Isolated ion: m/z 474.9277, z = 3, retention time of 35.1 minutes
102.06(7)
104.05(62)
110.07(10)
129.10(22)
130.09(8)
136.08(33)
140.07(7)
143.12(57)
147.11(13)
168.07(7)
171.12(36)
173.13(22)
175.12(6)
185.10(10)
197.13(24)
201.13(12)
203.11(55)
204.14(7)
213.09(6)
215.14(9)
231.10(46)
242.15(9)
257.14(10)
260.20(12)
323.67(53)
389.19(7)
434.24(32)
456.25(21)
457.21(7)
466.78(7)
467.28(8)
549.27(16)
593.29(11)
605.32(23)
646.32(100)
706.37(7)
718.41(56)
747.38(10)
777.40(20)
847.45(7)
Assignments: y1+ +K (147.11); y7++ (434.24); y1-NH3+ (130.09); a1+ (102.06); a2+ (215.14); immonium H (110.07)
Proposed peptides: {"ELNQAHVLFHSK": "uncertain"}
Precursor neutral mass: 1421.761 Da

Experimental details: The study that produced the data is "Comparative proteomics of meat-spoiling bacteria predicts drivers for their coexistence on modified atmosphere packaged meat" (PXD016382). The peptides result from digestion with trypsin. The instrument was Q Exactive HF-X, and the fragmentation method was HCD.